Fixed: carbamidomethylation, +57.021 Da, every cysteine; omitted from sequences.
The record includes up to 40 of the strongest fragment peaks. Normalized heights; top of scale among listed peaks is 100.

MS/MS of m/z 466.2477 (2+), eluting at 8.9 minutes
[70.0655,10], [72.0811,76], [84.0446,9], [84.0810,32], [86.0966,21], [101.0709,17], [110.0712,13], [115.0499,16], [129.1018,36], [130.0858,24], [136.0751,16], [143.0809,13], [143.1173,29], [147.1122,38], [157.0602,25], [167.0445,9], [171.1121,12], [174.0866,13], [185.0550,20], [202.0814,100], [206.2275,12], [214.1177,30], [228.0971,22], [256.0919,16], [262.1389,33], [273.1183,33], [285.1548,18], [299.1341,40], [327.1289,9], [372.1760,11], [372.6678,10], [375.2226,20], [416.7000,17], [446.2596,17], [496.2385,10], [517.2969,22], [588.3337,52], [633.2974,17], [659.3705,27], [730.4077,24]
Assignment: SNAAAAALDK (confidence 0.90)
Mods: none
Calculated monoisotopic mass: 930.4771 Da
Matched intensity: 62%
Backbone bonds with an ion: 8 of 9
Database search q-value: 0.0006
Neutral mass: 930.481 Da
Residues whose order the peaks leave open: S1-N2
Matched peaks:
ion	m/z
imm. K-NH3	84.08
imm. L/I	86.10
y1-H2O	129.10
y1-NH3	130.09
int. AA	143.08
y1	147.11
a2	174.09
b2-NH3	185.06
b2	202.08
int. AAA	214.12
b3-NH3	256.09
y2	262.14
b3	273.12
int. AAAA	285.15
b4-NH3	327.13
y3	375.22
y4	446.26
y5	517.30
y6	588.33
y7	659.37
y8	730.41

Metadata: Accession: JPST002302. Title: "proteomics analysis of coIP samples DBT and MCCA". The sample is from Mus musculus. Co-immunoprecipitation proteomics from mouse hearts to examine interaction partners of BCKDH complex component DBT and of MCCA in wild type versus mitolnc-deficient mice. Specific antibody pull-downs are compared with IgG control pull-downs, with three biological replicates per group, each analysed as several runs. Experimental condition: genotype: wild type; treatment: anti-MCCA antibody pull-down. The digestion used trypsin. Spectra from Q Exactive, fragmentation method HCD.